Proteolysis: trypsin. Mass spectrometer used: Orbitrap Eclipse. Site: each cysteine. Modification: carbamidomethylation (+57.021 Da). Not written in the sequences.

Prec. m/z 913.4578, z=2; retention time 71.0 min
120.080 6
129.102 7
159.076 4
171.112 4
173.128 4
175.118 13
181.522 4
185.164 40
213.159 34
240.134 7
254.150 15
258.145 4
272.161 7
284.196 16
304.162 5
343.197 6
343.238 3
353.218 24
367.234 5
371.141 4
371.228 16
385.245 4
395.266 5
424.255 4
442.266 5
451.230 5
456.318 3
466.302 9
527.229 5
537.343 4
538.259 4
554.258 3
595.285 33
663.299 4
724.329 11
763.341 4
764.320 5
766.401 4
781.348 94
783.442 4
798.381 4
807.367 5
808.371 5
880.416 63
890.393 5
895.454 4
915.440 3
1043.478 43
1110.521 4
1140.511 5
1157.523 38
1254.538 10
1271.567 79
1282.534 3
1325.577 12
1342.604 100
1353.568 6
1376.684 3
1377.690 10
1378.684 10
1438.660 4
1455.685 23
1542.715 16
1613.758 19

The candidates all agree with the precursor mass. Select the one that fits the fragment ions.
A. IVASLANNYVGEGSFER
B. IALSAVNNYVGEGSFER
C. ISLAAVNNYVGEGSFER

A
Looking at matched b and y ions, we get 19 for A, 13 for B and 13 for C.

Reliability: 0.99
Annotated peaks: 175.118 -> y1, 304.162 -> y2, 451.230 -> y3, 538.259 -> y4, 595.285 -> y5, 724.329 -> y6, 781.348 -> y7, 880.416 -> y8, 1043.478 -> y9, 1157.523 -> y10, 1271.567 -> y11, 1342.604 -> y12, 1455.685 -> y13, 1542.715 -> y14, 1613.758 -> y15, 213.159 -> b2, 284.196 -> b3, 371.228 -> b4, 783.442 -> b8, 763.341 -> y7-H2O, 764.320 -> y7-NH3, 1254.538 -> y11-NH3, 1325.577 -> y12-NH3, 663.299 -> y12-NH3++, 1438.660 -> y13-NH3, 798.381 -> y15-H2O++, 353.218 -> b4-H2O, 466.302 -> b5-H2O, 537.343 -> b6-H2O, 766.401 -> b8-NH3, 185.164 -> a2, 159.076 -> int(AS), 171.112 -> int(VA), 240.134 -> int(VAS-H2O), 254.150 -> int(ASL-H2O), 258.145 -> int(VAS), 272.161 -> int(ASL), 343.197 -> int(ASLA), 120.080 -> immonium F